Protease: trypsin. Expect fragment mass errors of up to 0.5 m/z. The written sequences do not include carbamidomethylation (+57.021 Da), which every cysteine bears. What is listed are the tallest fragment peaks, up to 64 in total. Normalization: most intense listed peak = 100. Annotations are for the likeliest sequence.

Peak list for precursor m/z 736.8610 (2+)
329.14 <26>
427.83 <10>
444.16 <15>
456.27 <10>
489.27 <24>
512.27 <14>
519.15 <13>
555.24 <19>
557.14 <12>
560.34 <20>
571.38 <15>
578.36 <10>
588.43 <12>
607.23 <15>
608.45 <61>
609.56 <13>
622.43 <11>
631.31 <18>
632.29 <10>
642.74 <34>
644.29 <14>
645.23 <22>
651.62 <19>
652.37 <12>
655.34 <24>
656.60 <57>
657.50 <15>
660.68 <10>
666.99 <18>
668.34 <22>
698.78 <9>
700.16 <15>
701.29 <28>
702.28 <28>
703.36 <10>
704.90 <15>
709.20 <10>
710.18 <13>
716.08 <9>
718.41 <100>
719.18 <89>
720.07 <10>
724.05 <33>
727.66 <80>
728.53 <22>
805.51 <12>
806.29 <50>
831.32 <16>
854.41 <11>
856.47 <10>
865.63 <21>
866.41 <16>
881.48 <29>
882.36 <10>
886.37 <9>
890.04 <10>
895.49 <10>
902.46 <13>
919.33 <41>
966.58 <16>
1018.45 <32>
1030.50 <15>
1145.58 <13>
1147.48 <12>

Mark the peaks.
* 489.27 = y3 +WQR
* 560.34 = y4 +A
* 631.31 = y5 +A
* 702.28 = y6 +A
* 831.32 = y7 +E
* 902.46 = y8 +A
* 608.45 = y11++ +PTD
* 456.27 = b5
* 571.38 = b6 +D
* 895.49 = b10-H2O
* 727.66 = prec-H2O++
* 703.36 = y6 isotope

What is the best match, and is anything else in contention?
LGSPTDAEAAAWQR (secure)

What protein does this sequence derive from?
Mediator of RNA polymerase II transcription subunit 13 (CHLRE_02g080300v5, A0A2K3E0H3), residues 1136 to 1149.